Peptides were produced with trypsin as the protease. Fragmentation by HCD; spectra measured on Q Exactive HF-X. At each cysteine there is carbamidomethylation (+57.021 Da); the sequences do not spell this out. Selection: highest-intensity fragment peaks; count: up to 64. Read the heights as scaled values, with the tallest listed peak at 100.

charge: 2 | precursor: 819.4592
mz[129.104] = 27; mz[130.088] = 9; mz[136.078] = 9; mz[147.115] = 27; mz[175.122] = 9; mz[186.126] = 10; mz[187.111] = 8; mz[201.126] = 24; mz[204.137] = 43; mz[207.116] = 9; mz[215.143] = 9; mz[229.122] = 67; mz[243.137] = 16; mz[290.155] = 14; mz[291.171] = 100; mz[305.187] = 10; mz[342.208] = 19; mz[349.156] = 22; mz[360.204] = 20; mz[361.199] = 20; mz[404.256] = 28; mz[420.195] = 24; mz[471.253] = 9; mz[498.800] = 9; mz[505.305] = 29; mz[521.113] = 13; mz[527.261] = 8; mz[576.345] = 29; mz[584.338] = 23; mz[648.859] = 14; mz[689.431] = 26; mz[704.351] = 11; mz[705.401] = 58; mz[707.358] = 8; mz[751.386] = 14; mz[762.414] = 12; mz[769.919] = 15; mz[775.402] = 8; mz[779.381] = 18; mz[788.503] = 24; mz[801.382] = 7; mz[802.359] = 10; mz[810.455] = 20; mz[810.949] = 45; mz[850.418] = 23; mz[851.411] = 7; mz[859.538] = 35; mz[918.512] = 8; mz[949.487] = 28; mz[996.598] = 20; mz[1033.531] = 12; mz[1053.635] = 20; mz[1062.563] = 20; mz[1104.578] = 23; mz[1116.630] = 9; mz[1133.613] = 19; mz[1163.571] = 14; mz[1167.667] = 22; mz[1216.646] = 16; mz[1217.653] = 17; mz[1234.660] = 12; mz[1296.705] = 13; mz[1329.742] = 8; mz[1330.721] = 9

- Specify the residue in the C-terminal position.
  Residue: lysine (K).

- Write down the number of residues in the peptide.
  16 amino acid residues.

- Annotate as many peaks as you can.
  147.115 is y1; 204.137 is y2; 291.171 is y3; 404.256 is y4; 505.305 is y5; 576.345 is y6; 689.431 is y7; 788.503 is y8; 859.538 is y9; 996.598 is y10; 498.800 is y10^2; 1167.667 is y12; 584.338 is y12^2; 1296.705 is y13; 648.859 is y13^2; 705.401 is y14^2; 769.919 is y15^2; 229.122 is b2; 342.208 is b3; 471.253 is b4; 779.381 is b7; 850.418 is b8; 949.487 is b9; 1133.613 is b11; 1234.660 is b12; 129.104 is y1-H2O; 130.088 is y1-NH3; 186.126 is y2-H2O; 187.111 is y2-NH3; 1216.646 is b12-H2O; 1329.742 is b13-H2O; 1330.721 is b13-NH3; 201.126 is a2; 751.386 is a7; 810.455 is precursor-H2O^2; 810.949 is precursor-NH3^2; 215.143 is int. TI; 243.137 is int. EL; 1217.653 is b12-H2O iso1

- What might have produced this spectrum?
  1) VELENGHAVLATISGK 99%